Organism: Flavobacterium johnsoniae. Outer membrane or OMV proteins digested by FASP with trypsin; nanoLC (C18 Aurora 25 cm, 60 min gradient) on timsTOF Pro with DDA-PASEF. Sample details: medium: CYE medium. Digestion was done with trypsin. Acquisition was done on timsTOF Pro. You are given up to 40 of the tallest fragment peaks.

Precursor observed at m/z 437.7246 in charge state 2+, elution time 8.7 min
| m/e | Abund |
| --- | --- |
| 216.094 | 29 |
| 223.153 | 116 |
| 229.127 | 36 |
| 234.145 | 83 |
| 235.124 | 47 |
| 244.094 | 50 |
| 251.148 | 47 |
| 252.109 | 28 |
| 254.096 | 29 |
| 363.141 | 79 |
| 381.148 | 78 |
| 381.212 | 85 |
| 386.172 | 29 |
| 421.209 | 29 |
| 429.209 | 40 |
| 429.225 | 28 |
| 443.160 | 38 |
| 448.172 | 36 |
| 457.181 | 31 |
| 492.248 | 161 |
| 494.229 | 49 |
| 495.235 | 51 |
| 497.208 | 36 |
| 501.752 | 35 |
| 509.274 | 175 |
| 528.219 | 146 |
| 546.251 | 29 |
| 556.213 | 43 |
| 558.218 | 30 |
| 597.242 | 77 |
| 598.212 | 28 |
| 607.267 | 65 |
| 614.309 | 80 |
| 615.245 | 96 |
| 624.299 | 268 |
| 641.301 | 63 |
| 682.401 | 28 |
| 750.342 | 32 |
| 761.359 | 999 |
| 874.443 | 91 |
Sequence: LHDQFSK
Certainty: firm
Mods: none; Calculated monoisotopic mass: 873.4345 Da; Share of listed intensity explained: 69%; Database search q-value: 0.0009; From protein: Phosphatidylglycerol--prolipoprotein diacylglyceryl transferase (lgt, A0A1M7C0U2); Observed mass: 873.435 Da; Specificity: one end was not made by the enzyme
Peak labels: 223.153 (a2), 234.145 (y2), 244.094 (internal-DQ), 251.148 (b2), 381.212 (y3), 429.209 (precursor-NH3++), 492.248 (y4-NH3), 494.229 (b4), 509.274 (y4), 528.219 (internal-HDQF), 607.267 (y5-NH3), 624.299 (y5), 641.301 (b5), 761.359 (y6), 874.443 (precursor)